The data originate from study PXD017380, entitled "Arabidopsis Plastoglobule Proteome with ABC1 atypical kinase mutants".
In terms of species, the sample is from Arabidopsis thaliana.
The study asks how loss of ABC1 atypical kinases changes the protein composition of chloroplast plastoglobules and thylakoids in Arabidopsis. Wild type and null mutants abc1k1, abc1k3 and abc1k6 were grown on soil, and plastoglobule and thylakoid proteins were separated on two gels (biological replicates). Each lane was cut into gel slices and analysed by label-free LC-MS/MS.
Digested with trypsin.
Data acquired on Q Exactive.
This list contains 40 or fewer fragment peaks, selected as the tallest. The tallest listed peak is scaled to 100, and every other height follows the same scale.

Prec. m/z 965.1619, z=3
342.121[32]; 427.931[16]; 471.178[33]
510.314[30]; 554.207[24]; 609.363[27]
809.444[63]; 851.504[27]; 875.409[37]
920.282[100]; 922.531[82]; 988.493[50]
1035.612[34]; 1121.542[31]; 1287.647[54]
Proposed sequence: IPEIVAVEALPDEETGLELNEENIEK (60%); else none of these (40%)
Annotation:
875.409  y7
988.493  y8
1287.647  y11
851.504  b8
922.531  b9
1035.612  b10
609.363  int. PEIVAV